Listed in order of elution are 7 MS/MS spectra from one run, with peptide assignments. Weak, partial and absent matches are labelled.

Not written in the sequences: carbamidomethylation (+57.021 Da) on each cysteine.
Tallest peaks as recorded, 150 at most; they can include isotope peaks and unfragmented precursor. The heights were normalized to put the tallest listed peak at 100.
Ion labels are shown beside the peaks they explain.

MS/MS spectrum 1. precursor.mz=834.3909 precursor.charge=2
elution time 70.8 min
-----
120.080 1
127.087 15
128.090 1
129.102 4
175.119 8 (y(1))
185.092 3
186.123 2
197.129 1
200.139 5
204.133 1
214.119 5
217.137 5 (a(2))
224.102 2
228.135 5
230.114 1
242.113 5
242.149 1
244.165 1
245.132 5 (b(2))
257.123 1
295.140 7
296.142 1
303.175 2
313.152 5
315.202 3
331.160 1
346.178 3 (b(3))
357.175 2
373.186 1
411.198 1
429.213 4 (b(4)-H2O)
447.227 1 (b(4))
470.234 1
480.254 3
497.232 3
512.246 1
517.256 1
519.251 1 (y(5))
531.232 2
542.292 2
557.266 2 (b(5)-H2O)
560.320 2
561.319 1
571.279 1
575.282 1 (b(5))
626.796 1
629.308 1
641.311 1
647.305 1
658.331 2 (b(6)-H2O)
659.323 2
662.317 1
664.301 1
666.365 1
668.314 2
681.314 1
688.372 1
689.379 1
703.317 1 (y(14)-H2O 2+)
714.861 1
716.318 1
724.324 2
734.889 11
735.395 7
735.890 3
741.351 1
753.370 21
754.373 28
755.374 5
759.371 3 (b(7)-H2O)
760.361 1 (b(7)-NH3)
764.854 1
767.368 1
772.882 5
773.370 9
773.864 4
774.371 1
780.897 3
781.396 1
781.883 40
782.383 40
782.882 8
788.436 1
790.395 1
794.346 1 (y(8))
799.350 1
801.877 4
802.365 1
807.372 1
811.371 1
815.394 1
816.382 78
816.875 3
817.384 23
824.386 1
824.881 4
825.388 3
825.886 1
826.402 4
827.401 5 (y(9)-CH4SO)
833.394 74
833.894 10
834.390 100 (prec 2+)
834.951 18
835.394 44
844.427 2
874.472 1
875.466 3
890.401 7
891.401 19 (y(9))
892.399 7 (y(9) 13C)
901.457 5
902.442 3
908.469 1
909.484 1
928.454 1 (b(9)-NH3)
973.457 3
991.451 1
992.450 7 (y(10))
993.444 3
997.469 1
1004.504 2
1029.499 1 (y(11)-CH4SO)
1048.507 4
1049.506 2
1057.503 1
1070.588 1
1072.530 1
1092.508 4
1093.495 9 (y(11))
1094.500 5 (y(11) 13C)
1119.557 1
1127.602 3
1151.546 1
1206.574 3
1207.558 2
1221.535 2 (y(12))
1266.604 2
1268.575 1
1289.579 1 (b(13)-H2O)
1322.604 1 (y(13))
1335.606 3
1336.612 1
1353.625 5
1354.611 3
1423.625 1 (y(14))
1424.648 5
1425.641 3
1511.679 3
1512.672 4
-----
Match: MLTTQTTPAGM(ox)SAAN(deam)R (0.90)
Modifications: oxidation on M11 and deamidation on N15
Precursor error: +1.1 ppm
Order taken from the database: M1-L2, A9-M11, S12-N15

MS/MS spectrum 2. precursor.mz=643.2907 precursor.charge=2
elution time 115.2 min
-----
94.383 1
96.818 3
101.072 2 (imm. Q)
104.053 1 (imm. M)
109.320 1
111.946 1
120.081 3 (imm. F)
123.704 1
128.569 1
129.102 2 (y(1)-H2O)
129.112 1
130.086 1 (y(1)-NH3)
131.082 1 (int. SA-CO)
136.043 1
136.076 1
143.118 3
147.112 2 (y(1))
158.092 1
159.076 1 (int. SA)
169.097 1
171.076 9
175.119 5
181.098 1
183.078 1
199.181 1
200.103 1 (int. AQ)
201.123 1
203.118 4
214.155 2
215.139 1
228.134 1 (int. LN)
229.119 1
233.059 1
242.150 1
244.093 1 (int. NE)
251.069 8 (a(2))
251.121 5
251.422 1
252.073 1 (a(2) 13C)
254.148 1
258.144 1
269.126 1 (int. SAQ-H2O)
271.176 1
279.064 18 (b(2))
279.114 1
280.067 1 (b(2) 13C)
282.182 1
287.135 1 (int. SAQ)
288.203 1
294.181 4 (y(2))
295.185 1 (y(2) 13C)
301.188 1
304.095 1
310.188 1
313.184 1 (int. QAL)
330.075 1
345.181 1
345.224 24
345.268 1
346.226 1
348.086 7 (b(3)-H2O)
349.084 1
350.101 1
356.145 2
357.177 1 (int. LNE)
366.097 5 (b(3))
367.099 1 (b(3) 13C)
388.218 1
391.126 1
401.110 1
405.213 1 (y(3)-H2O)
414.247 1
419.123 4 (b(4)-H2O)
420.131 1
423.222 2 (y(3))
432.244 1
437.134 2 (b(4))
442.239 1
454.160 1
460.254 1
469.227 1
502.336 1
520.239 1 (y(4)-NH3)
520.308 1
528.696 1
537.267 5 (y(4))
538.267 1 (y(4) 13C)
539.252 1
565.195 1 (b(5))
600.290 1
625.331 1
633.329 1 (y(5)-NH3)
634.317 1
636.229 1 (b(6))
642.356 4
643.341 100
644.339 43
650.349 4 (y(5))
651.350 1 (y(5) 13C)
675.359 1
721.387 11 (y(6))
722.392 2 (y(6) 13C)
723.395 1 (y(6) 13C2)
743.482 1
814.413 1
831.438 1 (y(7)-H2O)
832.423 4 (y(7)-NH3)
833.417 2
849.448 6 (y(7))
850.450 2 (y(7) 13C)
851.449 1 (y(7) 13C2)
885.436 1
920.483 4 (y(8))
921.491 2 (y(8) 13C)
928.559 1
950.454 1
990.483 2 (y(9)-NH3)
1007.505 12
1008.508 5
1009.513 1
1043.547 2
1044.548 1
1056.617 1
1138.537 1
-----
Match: DM(diox)SAQALNEFK (0.85)
Modifications: dioxidation on M2
Precursor error: +1.0 ppm
Order taken from the database: D1-M2

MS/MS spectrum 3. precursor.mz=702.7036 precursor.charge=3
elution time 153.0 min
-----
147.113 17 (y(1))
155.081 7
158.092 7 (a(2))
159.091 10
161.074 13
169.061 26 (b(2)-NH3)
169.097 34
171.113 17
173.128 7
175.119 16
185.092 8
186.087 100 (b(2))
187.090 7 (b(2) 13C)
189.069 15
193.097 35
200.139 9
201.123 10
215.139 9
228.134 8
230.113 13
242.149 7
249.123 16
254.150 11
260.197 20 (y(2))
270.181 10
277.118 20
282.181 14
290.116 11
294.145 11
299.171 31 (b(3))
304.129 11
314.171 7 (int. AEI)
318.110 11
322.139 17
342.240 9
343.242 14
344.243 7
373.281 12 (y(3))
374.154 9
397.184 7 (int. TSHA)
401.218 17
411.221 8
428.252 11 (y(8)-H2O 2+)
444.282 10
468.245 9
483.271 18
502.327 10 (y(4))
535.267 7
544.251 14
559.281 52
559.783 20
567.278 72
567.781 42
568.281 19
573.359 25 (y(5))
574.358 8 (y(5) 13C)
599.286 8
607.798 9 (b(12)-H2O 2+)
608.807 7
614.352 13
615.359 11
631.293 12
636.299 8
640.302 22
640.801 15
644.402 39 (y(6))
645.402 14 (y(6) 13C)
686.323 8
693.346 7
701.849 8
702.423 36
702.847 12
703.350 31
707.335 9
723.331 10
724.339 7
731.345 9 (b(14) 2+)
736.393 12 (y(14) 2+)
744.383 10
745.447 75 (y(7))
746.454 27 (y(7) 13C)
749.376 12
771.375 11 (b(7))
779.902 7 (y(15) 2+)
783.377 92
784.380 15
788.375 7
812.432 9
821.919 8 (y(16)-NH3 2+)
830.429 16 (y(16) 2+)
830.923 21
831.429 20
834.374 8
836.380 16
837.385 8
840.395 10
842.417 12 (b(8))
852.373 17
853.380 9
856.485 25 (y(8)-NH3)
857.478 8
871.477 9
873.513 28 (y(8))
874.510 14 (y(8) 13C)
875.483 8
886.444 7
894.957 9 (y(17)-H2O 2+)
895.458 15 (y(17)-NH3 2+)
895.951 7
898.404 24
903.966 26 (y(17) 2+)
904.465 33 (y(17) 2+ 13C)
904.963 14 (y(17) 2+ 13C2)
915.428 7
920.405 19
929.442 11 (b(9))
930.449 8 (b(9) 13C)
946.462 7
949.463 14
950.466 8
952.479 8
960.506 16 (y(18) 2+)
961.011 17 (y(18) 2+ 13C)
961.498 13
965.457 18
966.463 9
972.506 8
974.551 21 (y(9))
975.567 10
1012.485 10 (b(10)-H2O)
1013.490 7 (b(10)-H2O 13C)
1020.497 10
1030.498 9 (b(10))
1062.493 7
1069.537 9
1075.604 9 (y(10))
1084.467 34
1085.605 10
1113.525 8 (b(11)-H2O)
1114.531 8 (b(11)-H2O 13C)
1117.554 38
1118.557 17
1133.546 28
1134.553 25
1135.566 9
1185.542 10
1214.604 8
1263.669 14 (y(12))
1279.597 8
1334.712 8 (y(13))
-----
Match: ANLFTSHASTTTQTAAEILK isolated at M+1 (0.99)
Modifications: none
Order taken from the database: A1-N2

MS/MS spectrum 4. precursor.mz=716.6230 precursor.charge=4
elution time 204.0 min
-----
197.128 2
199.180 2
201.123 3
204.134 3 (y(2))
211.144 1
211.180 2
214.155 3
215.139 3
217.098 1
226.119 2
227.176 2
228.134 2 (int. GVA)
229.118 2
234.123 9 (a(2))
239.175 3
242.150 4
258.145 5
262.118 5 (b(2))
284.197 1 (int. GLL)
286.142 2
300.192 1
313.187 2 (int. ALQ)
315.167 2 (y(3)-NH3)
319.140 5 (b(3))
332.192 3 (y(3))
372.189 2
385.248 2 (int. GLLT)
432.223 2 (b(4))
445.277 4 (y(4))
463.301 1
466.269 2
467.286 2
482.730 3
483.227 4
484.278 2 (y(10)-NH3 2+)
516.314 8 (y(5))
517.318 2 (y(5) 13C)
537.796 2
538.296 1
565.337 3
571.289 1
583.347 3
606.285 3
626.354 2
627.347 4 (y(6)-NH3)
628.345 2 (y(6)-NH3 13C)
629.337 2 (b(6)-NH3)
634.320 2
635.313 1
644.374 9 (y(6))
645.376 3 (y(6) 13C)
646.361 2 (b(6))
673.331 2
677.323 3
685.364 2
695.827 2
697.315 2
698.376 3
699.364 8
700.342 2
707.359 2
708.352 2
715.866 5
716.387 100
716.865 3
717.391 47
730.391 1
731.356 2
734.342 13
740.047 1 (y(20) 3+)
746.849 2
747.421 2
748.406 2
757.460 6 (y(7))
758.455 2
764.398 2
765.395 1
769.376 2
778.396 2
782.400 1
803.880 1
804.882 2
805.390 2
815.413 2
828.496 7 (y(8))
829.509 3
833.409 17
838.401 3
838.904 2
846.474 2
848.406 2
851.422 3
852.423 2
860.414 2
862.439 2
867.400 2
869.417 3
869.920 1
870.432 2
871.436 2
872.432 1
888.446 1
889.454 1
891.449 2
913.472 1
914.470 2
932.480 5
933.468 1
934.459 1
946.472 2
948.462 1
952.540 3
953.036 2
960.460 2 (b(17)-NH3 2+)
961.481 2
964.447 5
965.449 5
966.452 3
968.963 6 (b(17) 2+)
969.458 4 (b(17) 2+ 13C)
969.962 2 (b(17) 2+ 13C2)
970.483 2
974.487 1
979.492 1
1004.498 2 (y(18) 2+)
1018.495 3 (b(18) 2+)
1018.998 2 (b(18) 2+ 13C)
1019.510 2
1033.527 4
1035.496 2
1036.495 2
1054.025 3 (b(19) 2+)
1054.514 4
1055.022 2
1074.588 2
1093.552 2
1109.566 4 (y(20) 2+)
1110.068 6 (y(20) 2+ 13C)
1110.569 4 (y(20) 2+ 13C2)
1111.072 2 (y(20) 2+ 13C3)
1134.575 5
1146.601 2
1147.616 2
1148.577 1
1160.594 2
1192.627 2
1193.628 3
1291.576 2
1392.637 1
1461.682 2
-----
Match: NFGLLTPIEQHHAET(fo)YGVALQALQGK (0.70)

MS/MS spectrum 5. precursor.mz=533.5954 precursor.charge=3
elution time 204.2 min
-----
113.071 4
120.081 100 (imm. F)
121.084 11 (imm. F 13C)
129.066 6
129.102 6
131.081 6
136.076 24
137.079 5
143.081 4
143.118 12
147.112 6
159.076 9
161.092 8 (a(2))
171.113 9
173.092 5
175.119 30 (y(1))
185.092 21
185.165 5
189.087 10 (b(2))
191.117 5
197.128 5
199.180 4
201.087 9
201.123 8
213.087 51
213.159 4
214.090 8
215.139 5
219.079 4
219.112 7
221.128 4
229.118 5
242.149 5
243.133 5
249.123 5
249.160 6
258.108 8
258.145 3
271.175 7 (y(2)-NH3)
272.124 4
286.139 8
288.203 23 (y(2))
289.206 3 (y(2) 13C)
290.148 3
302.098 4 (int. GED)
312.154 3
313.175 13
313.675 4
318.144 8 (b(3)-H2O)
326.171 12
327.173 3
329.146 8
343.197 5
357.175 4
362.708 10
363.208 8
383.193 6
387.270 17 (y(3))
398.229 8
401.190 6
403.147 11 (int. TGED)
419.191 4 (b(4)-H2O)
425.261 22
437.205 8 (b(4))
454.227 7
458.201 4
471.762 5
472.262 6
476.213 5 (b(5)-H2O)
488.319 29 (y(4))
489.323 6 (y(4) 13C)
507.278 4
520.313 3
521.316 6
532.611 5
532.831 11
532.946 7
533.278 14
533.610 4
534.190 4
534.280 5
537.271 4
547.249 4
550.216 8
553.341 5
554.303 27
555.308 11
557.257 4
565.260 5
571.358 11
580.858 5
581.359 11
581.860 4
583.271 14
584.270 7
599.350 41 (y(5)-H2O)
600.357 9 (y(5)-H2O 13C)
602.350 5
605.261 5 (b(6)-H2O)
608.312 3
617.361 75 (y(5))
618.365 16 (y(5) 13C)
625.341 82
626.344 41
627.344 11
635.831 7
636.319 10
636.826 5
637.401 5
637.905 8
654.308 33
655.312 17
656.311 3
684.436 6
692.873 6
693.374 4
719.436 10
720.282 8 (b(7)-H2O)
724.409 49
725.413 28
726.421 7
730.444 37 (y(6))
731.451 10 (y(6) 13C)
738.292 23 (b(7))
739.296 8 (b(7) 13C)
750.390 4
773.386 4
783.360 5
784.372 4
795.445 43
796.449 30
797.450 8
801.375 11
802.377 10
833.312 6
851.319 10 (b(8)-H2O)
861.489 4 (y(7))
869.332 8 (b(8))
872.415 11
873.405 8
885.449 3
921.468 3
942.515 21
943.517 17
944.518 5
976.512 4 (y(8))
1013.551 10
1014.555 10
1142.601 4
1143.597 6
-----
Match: TSFTGEDMLT(fo)TVLR (0.90)
Modifications: formylation on T10
Precursor error: -0.9 ppm
Order taken from the database: T1-S2, F3-T4, G5-E6

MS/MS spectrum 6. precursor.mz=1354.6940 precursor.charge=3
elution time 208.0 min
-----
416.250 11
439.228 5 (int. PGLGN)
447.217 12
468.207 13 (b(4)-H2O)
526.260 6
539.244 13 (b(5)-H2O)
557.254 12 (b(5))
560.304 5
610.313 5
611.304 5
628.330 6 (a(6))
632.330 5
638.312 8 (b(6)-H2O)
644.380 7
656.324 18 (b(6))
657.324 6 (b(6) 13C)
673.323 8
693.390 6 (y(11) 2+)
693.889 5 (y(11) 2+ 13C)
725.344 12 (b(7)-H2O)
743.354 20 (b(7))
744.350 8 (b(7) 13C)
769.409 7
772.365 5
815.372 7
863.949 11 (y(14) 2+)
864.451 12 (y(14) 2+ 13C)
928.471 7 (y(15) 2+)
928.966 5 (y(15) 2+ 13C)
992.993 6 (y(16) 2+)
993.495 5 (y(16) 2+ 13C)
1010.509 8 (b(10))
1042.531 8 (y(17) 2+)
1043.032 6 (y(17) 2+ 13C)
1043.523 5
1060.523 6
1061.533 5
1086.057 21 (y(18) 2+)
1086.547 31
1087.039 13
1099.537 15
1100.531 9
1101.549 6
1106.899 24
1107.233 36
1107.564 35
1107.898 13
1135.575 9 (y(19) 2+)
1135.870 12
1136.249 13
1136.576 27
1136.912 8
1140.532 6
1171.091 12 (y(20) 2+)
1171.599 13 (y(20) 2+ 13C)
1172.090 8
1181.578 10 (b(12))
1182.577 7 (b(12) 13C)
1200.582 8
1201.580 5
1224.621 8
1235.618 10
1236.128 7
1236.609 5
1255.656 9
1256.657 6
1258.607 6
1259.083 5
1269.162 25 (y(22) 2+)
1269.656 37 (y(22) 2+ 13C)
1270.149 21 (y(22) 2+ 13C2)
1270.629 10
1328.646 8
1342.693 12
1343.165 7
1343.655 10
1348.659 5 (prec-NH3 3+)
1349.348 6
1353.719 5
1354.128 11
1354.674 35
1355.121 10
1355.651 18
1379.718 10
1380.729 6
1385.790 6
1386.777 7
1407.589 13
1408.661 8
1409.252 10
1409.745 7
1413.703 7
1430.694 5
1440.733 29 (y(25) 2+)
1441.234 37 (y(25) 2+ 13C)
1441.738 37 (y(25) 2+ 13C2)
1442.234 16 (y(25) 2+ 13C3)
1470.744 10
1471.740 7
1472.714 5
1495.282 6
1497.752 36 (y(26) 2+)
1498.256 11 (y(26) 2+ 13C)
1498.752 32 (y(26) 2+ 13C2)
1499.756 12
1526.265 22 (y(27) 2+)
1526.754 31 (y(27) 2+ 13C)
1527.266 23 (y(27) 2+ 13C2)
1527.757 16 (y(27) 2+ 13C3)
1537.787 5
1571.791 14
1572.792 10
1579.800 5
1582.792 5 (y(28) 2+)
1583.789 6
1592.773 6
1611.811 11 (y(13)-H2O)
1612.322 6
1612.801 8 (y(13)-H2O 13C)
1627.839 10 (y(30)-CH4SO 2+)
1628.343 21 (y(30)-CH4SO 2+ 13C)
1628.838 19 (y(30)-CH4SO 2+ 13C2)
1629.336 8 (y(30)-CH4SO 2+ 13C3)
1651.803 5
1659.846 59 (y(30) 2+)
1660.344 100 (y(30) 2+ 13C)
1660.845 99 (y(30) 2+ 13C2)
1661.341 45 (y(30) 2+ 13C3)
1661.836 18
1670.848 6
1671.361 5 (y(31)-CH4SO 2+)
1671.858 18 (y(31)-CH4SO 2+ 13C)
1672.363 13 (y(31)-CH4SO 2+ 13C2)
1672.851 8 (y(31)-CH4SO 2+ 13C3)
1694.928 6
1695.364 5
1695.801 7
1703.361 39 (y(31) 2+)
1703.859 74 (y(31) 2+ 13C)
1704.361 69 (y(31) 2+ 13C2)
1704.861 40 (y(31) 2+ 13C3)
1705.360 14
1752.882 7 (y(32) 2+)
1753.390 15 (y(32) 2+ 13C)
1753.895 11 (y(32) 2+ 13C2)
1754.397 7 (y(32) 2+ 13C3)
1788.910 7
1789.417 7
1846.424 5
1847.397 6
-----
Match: EQLDAVSPGLGNPVM(ox)PVAVSVEEPEDEREELLVTLQR isolated at M+1 (0.90)
Modifications: oxidation on M15
Order taken from the database: E1-A5, P8-G9, P13-M15, P16-V17, P24-D26, E27-R37

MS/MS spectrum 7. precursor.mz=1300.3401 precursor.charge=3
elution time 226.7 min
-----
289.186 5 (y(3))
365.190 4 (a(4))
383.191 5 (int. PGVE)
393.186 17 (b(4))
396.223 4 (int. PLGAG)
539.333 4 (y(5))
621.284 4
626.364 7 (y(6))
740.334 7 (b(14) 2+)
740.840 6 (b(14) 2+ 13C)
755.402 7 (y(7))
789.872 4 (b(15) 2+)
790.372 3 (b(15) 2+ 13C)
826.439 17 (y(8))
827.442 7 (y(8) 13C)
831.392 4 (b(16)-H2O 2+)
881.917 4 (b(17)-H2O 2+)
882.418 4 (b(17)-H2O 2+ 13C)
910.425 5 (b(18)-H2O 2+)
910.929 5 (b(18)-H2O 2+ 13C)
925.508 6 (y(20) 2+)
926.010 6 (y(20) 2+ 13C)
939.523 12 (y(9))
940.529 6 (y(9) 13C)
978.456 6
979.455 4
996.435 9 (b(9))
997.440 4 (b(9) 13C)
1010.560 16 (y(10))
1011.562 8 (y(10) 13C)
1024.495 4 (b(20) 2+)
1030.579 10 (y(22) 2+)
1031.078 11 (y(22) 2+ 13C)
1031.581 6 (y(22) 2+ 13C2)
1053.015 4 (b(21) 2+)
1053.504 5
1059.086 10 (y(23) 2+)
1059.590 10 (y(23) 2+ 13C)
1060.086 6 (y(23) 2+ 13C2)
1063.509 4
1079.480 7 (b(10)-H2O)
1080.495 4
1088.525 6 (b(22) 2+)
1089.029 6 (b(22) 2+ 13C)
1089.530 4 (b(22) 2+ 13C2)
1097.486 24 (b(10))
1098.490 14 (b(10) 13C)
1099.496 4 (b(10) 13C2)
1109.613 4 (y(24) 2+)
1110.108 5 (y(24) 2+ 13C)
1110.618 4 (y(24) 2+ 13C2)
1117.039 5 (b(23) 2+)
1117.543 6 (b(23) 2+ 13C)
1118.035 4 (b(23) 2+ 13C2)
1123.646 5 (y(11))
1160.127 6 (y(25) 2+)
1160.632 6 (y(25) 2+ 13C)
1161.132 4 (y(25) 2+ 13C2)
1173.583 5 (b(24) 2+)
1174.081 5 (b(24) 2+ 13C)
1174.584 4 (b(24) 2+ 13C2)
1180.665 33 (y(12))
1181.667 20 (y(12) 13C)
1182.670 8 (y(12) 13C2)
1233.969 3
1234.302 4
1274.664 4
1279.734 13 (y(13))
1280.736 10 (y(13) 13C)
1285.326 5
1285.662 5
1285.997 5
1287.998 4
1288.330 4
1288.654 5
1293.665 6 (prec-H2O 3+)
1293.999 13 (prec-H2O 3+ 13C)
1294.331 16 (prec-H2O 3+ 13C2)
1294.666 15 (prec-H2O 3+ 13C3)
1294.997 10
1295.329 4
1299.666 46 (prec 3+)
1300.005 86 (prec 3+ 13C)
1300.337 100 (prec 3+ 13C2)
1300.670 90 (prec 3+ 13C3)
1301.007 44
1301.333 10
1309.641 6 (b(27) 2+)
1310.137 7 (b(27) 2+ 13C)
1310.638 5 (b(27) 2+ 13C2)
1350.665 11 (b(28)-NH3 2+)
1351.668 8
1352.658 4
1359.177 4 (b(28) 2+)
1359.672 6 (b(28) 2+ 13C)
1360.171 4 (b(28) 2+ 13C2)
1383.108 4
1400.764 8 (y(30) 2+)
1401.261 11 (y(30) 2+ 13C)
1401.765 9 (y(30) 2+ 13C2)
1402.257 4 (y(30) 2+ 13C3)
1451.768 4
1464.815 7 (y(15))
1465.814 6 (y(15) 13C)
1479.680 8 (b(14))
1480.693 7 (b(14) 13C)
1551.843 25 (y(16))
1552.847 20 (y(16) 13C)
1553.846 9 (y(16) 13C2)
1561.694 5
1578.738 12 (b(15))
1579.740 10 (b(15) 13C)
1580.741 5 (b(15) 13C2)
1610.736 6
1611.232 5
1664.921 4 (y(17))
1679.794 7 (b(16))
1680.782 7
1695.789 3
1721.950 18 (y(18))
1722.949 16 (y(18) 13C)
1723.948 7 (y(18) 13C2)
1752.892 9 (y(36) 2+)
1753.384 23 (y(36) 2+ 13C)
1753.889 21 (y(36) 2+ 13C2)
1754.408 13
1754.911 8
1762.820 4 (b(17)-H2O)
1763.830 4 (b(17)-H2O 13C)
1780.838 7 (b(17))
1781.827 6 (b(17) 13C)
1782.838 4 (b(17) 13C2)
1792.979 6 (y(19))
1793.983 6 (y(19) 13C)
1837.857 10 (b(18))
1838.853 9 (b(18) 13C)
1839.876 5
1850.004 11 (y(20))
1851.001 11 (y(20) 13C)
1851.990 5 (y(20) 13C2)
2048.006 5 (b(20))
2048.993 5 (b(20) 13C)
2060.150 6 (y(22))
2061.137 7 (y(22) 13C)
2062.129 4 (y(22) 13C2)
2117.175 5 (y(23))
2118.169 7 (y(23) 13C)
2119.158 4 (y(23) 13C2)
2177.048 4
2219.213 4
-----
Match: TPGHPETFETPGVEVTTGPLGAGISNAVGLAIAESHLAAK isolated at M+2 (0.99)
Modifications: none
Order taken from the database: T1-H4, P5-E9, P11-E14, P19-L20, N26-A27, H36-L37, A38-K40

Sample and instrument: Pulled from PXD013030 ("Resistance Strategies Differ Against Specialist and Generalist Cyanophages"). Experimental condition: organism: Synechococcus; treatment: uninfected. Digestion enzyme: trypsin. These are HCD spectra acquired on Q Exactive.